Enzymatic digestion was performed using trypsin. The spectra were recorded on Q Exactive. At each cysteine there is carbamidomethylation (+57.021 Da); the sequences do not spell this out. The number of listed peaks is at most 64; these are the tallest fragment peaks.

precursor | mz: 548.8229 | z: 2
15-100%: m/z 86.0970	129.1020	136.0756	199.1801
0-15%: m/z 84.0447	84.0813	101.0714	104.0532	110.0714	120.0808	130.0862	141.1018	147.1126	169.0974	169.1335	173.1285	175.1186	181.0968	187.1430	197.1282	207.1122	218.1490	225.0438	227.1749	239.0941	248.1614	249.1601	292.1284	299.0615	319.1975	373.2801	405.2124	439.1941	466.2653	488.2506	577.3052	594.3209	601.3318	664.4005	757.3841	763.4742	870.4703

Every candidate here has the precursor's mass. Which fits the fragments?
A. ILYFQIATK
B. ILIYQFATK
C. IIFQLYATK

B
Matched b and y ions stand at 5 for A, 8 for B and 5 for C.

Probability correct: 99%
Annotated peaks:
y1	147.1126
y2	248.1614
y3	319.1975
y4	466.2653
y5	594.3209
y6	757.3841
y7	870.4703
b2	227.1749
y1-18	129.1020
y1-17	130.0862
a2	199.1801
int(YQ)	292.1284
int(IYQ)	405.2124
int(YQF)	439.1941
Imm-Q-17	84.0447
Imm-K-17	84.0813
Imm-L/I	86.0970
Imm-Q	101.0714
Imm-F	120.0808
Imm-Y	136.0756